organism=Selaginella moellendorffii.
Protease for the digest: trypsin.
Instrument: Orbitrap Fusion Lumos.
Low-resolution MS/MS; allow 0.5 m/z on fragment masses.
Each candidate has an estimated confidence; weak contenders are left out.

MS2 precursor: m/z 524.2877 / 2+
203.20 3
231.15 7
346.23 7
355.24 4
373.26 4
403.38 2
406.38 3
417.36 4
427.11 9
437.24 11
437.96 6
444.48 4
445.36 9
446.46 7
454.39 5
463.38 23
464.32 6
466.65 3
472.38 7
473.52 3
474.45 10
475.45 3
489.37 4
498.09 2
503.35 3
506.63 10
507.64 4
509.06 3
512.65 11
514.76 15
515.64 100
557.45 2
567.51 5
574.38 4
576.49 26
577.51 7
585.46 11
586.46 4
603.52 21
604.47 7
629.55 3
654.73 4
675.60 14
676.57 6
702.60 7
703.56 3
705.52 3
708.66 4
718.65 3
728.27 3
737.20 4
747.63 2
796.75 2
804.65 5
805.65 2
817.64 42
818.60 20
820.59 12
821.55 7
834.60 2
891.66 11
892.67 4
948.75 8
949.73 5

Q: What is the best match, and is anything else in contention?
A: VGSEVLGTASK [confident]

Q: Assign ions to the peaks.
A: precursor-H2O++ 515.64 | y6 576.49 | y5 463.38 | y7 675.60 | y9 891.66 | b6 585.46 | y5-H2O 445.36 | y6 isotope 577.51 | b5 472.38 | y5 isotope 464.32 | y7 isotope 676.57 | y8 804.65 | b5-H2O 454.39 | b6-H2O 567.51 | y9 isotope 892.67 | b6 isotope 586.46 | b4-H2O 355.24 | b4 373.26 | y4 406.38 | a6 557.45 | y8 isotope 805.65

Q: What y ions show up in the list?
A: y4, y5, y6, y7, y8 and y9.